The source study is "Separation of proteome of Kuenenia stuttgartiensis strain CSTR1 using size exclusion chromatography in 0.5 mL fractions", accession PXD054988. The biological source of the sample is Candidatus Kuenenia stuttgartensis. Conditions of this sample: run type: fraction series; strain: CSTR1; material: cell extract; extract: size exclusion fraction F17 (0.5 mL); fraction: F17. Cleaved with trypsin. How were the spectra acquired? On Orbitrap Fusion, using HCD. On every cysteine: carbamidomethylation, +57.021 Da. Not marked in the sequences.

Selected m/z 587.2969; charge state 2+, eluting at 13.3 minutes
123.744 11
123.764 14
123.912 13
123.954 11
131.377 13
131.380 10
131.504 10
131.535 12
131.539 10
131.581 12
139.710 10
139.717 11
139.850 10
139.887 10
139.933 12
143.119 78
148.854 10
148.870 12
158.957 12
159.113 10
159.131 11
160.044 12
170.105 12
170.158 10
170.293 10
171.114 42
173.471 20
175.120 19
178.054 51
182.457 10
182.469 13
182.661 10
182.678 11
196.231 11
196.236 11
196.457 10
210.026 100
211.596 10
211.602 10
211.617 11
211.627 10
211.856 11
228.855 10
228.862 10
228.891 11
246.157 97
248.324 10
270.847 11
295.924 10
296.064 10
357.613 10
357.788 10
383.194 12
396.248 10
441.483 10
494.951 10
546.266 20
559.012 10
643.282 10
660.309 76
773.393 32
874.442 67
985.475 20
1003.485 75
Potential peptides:
* AVETINNQER, very strong
Modified residues: none
Chemical formula: C47H80N16O19
Error: +0.6 ppm
Matched intensity: 36%
Cleavages seen: 6 of 9
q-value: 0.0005
Protein: Phosphoenolpyruvate carboxylase (ppcA, Q1PXR4)
Location: 301-310
Residues the ladder does not order: A1-V2, N7-E9
Ion assignments: 143.12 (a2); 171.11 (b2); 175.12 (y1); 383.19 (b4-H2O); 546.27 (y4); 643.28 (y5-NH3); 660.31 (y5); 773.39 (y6); 874.44 (y7); 985.48 (y8-H2O); 1003.49 (y8)